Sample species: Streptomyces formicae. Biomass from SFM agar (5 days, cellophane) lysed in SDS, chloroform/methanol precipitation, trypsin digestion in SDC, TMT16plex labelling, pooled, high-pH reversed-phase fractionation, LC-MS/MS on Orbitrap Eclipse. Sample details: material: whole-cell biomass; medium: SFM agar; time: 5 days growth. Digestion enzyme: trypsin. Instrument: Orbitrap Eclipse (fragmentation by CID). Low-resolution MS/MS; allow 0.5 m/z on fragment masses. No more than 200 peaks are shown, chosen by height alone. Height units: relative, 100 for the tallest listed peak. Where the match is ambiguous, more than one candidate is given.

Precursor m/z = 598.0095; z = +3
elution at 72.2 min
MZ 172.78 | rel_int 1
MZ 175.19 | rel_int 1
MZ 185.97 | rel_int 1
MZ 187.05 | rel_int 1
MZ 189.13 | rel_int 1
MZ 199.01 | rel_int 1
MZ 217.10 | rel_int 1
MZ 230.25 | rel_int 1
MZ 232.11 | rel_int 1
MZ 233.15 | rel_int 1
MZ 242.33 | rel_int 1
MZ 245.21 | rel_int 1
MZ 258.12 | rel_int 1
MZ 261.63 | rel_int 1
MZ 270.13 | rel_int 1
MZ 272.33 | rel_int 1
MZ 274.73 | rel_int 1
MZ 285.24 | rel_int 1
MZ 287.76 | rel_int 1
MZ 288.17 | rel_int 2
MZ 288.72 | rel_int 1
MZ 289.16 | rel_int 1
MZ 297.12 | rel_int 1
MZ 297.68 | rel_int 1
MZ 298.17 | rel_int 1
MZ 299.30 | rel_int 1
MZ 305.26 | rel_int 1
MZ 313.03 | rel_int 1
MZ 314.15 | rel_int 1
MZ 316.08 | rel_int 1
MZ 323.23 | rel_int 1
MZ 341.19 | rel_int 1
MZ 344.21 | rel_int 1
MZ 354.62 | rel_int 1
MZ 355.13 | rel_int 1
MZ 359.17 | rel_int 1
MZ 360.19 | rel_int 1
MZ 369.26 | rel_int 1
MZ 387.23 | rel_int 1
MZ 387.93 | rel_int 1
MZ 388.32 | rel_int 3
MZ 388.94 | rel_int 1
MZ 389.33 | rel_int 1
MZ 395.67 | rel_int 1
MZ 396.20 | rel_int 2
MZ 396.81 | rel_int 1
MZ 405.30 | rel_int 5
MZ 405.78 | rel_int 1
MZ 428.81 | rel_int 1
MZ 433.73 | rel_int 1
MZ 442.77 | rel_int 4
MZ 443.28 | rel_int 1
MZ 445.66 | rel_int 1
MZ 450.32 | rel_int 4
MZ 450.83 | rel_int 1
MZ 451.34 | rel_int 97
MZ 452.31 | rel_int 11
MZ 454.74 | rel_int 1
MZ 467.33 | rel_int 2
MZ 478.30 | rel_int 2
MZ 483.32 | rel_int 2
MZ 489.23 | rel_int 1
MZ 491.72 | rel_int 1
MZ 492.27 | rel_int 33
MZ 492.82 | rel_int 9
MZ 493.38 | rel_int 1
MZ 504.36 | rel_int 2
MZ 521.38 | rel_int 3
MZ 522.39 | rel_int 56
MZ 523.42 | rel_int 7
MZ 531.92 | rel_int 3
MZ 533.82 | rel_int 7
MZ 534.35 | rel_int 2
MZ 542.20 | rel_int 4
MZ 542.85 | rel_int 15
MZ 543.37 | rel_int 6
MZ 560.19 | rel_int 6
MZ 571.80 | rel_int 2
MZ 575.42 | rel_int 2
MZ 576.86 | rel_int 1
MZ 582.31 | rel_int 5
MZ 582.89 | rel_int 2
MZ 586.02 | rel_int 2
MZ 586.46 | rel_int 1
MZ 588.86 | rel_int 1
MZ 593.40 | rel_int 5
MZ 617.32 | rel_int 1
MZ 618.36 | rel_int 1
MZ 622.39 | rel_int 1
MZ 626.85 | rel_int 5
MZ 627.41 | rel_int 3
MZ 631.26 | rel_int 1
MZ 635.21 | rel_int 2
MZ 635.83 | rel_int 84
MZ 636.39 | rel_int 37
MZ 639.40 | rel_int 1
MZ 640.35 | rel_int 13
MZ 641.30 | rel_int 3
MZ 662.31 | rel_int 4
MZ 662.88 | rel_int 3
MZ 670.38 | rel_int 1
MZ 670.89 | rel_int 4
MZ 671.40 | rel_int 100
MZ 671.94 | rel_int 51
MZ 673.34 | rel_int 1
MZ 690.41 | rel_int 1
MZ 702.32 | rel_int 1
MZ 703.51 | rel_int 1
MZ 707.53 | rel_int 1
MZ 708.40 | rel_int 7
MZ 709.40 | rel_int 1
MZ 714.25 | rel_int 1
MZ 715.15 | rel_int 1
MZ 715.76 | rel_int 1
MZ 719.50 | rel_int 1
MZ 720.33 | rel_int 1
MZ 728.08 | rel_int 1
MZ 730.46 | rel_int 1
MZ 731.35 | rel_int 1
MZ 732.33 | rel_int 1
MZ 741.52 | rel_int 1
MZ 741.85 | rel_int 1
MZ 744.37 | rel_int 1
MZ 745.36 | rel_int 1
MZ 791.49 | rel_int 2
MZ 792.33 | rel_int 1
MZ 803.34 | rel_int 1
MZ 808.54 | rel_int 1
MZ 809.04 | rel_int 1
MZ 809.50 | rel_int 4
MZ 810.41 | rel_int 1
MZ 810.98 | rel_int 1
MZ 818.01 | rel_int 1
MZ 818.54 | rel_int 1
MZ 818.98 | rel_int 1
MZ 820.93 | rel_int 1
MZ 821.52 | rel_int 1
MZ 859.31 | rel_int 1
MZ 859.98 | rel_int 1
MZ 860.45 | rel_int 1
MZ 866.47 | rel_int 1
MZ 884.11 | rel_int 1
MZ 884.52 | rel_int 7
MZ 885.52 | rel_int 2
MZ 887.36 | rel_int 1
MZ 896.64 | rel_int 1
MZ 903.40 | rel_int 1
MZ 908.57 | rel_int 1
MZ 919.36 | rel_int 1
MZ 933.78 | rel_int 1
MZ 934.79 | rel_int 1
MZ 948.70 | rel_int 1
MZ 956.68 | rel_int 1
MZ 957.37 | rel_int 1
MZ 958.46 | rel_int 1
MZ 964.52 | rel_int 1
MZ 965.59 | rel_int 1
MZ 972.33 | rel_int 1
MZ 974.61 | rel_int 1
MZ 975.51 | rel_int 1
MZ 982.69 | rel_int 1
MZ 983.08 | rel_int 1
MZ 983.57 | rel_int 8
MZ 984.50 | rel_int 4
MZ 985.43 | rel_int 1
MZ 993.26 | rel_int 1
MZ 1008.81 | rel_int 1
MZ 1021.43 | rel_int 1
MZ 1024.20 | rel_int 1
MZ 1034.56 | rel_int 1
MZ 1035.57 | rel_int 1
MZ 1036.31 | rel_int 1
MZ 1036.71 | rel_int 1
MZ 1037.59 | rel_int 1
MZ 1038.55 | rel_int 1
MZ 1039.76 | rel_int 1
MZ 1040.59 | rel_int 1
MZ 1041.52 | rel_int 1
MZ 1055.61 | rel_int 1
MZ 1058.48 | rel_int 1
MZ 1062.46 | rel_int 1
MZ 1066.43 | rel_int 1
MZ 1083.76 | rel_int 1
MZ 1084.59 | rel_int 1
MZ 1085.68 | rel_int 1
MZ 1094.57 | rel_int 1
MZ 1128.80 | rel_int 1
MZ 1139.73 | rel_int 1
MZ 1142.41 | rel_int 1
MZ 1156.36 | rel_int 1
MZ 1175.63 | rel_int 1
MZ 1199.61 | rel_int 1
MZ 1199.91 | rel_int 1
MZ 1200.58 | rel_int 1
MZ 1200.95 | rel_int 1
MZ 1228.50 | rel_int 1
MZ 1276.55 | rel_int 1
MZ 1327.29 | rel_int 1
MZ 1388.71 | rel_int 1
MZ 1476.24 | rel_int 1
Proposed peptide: [+304.2071]-YATPFVTDAAK[+304.2071] [near certain, 99%]
Mods: a TMTpro tag on the N-terminus and a TMTpro tag on K11
Elemental formula: C71[13C]14H132N14[15N]4O23
Error: +0.2 ppm
Intensity explained: 69%
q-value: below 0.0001
From protein: Phosphoserine aminotransferase (serC, A0A291QAX7)
Protein positions: 293-303
Observed mass: 1791.007 Da
Peak identities:
| m/z | ion |
|---|---|
| 405.30 | y5++ |
| 442.77 | b5++ |
| 451.34 | y1 |
| 452.31 | y1 M+1 |
| 492.27 | b6++ |
| 521.38 | b2-H2O |
| 522.39 | y2 |
| 523.42 | y2 M+1 |
| 533.82 | b7-H2O++ |
| 542.85 | b7++ |
| 593.40 | y3 |
| 626.85 | b9-H2O++ |
| 635.83 | b9++ |
| 640.35 | b3 |
| 641.30 | b3 M+1 |
| 671.40 | b10++ |
| 708.40 | y4 |
| 709.40 | y4 M+1 |
| 809.50 | y5 |
| 810.41 | y5 M+1 |
| 884.52 | b5 |
| 885.52 | b5 M+1 |
| 983.57 | b6 |
| 984.50 | b6 M+1 |